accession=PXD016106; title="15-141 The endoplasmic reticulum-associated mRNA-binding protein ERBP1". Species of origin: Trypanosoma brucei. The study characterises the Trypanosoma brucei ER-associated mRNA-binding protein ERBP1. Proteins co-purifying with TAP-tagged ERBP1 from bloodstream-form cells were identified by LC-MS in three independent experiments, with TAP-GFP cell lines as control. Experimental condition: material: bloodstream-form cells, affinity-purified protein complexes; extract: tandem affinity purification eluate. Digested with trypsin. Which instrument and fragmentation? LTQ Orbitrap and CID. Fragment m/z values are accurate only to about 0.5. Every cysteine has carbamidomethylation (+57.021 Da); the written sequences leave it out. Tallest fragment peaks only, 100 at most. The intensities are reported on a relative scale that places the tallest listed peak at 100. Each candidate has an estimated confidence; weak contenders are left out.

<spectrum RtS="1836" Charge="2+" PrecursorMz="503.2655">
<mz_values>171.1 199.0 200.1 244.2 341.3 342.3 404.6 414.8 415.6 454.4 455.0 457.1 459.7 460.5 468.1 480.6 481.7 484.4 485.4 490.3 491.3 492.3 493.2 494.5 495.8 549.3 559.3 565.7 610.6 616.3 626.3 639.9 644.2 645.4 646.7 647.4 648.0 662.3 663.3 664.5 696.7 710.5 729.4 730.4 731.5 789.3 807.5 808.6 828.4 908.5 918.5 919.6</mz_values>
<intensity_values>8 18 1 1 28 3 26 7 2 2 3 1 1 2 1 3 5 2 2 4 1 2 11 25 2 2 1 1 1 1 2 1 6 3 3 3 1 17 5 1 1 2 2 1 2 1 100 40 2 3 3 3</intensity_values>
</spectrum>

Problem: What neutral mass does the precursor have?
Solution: 1004.516 Da; that is (m/z − 1.00728) times 2.

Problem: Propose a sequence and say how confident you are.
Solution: PTPTEVAYK - fairly confident, 90%

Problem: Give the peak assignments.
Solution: 171.1 is a2; 199.0 is b2; 404.6 is y7²⁺; 455.0 is y8²⁺; 494.5 is precursor-H2O²⁺; 807.5 is y7; 808.6 is y7 iso1; 908.5 is y8

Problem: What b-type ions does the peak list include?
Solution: b2.